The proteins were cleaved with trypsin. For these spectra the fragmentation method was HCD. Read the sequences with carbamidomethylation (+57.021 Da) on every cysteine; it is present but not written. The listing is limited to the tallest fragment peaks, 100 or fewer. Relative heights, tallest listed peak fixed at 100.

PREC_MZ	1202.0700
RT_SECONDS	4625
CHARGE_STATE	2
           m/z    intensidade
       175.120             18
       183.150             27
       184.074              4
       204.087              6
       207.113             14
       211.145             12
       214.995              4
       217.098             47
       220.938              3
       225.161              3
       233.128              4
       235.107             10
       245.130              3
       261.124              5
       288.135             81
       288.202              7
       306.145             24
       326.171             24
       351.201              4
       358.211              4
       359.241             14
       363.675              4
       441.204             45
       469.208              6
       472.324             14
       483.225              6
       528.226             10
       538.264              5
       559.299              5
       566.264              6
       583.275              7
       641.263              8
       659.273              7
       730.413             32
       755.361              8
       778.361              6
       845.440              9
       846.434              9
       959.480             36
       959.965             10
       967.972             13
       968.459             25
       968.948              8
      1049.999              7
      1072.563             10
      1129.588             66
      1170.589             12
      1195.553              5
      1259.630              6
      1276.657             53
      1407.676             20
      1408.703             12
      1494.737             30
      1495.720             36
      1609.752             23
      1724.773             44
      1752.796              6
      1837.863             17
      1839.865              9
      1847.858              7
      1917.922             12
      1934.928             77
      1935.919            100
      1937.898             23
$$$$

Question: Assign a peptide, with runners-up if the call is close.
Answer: FSAYPIDDSMFGLNDEEIALR
Match probability: 99%
Close rivals: none

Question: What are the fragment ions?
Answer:
  175.120 y1
  288.202 y2
  359.241 y3
  472.324 y4
  730.413 y6
  845.440 y7
  959.480 y8
  1072.563 y9
  1129.588 y10
  1276.657 y11
  1407.676 y12
  1494.737 y13
  1609.752 y14
  1724.773 y15
  1837.863 y16
  1934.928 y17
  967.972 y17^2
  235.107 b2
  306.145 b3
  469.208 b4
  566.264 b5
  1259.630 y11-17
  217.098 b2-18
  288.135 b3-18
  207.113 a2
  538.264 a5
  183.150 int(PI-28)
  211.145 int(PI)
  233.128 int(YP-28)
  261.124 int(YP)
  326.171 int(PID)
  528.226 int(PIDDS)
  659.273 int(PIDDSM)
  1935.919 y17 M+1

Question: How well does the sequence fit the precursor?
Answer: With a calculated m/z of 1202.0623, the error comes to +6.4 ppm.